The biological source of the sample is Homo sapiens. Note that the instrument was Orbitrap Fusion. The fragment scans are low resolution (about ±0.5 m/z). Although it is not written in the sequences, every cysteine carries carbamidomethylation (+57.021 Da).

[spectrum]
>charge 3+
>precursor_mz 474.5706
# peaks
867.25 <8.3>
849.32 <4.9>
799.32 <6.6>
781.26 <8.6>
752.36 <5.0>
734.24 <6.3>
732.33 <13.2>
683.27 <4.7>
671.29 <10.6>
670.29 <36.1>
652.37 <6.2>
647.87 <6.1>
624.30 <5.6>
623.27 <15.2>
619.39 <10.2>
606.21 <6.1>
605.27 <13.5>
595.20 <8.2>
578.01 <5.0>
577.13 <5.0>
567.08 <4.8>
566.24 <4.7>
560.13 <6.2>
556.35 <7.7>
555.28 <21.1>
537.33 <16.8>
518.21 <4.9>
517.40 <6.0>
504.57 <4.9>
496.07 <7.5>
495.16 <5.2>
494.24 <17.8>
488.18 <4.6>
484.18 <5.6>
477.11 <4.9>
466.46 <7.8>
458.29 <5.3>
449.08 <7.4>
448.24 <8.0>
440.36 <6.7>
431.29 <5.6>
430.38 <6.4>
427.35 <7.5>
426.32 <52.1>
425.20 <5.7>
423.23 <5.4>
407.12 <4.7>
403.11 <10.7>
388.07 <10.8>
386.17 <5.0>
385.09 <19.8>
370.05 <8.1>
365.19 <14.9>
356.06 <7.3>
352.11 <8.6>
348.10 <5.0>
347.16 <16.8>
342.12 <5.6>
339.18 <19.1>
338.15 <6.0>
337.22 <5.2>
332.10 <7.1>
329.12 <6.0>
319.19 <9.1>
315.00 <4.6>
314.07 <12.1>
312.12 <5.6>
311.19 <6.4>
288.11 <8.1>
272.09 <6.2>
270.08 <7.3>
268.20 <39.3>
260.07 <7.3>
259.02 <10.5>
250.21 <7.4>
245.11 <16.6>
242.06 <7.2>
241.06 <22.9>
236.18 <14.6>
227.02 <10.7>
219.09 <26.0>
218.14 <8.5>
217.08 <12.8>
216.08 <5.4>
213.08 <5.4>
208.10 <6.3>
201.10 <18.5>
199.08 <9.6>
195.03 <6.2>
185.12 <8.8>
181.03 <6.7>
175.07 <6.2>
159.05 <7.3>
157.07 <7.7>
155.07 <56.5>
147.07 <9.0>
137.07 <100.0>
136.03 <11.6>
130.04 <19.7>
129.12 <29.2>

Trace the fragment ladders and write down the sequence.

Charge 3+ and m/z 474.5706 put the neutral mass of the precursor at 1420.690 Da.

y ladder, starting at 19.018 for water plus a proton, read from the C-terminus:
y 155.07: +136.05 = a stretch of undetermined residues
y 268.20: +113.13 = L/I
y 339.18: +70.98 = A
y 426.32: +87.14 = S
y 555.28: +128.96 = E
y 670.29: +115.01 = D
y 799.32: +129.03 = E
From the final y ion to the full peptide (MH+): 622.38 = a stretch of undetermined residues

The b series is read from the N-terminus and starts from a proton (1.007):
b 236.18: +235.17 = a stretch of undetermined residues
b 365.19: +129.01 = E
b 494.24: +129.05 = E
b 623.27: +129.03 = E
b 752.36: +129.09 = E

Putting the steps together: [235.17]EEEEDESAL[136.05]. This is not a full sequence. Read L as L or I.

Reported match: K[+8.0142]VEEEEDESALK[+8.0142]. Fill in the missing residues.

The gap of 235.17 is K[+8.0142]V, calculated 235.178.
The gap of 136.05 is K[+8.0142], calculated 136.109.
Total: 1420.690 Da calculated, 1420.690 Da from the precursor.

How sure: 99%
Identified fragments:
155.07,y1
268.20,y2
339.18,y3
426.32,y4
555.28,y5
670.29,y6
799.32,y7
236.18,b2
365.19,b3
494.24,b4
623.27,b5
752.36,b6
137.07,y1-H2O
250.21,y2-H2O
219.09,b2-NH3
347.16,b3-H2O
605.27,b5-H2O
337.22,a3
427.35,y4 iso1
495.16,b4 iso1
556.35,y5 iso1
624.30,b5 iso1
671.29,y6 iso1